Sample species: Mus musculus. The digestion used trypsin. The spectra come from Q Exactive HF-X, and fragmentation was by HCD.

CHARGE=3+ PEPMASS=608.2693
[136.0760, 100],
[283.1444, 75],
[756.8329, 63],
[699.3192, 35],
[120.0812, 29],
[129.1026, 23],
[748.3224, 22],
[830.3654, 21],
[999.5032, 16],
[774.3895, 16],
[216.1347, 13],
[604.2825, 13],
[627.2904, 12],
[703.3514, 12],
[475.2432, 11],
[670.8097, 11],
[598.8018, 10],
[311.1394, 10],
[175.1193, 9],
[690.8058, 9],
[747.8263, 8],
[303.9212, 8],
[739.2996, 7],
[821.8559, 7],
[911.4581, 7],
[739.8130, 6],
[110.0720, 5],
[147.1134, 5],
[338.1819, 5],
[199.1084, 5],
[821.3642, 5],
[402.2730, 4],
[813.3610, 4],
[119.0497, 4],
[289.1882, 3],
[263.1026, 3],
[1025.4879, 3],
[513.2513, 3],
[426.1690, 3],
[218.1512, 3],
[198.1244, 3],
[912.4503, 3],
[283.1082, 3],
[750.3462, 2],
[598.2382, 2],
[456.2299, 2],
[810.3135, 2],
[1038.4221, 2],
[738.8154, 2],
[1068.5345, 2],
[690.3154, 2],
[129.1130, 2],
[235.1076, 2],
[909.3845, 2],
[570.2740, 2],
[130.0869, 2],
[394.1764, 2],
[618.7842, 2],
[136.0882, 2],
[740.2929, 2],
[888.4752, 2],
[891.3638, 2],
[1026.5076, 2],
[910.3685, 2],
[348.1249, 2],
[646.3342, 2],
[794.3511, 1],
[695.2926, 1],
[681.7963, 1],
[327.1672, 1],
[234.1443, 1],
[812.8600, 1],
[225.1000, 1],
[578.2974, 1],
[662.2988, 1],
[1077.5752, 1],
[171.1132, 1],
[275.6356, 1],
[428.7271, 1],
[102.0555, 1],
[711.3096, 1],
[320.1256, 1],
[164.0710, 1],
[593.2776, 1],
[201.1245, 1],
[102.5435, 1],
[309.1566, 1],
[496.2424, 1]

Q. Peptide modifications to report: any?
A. Negative.

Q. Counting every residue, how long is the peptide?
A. 16 residues.

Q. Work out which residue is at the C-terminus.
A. R (arginine).

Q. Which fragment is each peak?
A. y1 at 175.1193, y2 at 338.1819, y3 at 475.2432, y4 at 604.2825, y5 at 703.3514, y6 at 774.3895, y7 at 911.4581, y7^2+ at 456.2299, y8 at 1025.4879, y8^2+ at 513.2513, y9^2+ at 570.2740, y11^2+ at 627.2904, y12^2+ at 670.8097, y13^2+ at 699.3192, y14^2+ at 756.8329, y15^2+ at 830.3654, b2 at 311.1394, b3 at 426.1690, y11-NH3^2+ at 618.7842, y12-NH3^2+ at 662.2988, y13-H2O^2+ at 690.3154, y13-NH3^2+ at 690.8058, y14-H2O^2+ at 747.8263, y14-NH3^2+ at 748.3224, y15-H2O^2+ at 821.3642, y15-NH3^2+ at 821.8559, a2 at 283.1444, internal AV at 171.1132, internal FD-CO at 235.1076, internal FD at 263.1026, internal FDG at 320.1256, imm E at 102.0555, imm H at 110.0720, imm F at 120.0812, imm R at 129.1130, imm Y at 136.0760

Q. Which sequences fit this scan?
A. YFDGSGGNNHAVEHYR
Certainty: very high, 99%

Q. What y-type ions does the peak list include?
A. y1, y2, y3, y4, y5, y6, y7, y8, y9, y11, y12, y13, y14 and y15.